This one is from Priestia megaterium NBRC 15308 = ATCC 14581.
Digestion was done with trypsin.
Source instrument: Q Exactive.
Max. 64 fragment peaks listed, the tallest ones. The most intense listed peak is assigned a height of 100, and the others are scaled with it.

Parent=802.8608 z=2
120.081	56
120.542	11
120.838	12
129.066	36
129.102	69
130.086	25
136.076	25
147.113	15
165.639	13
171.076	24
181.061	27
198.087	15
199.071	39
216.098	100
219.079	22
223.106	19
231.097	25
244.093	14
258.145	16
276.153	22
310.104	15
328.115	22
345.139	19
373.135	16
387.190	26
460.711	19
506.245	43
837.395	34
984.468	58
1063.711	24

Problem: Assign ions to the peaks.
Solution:
  147.113 y1+ +K
  276.153 y2+ +E
  506.245 y4+ +TE
  837.395 y7+ +SML
  984.468 y8+ +F
  216.098 b2+ +TN
  345.139 b3+ +E
  129.102 y1-H2O+
  130.086 y1-NH3+
  258.145 y2-H2O+
  387.190 y3-H2O+
  198.087 b2-H2O+
  199.071 b2-NH3+
  328.115 b3-NH3+
  219.079 int SM
  231.097 int TE
  244.093 int NE
  373.135 int NEE
  120.081 imm. F

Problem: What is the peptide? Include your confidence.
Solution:
  TNEEFFSMLTEEK, 99%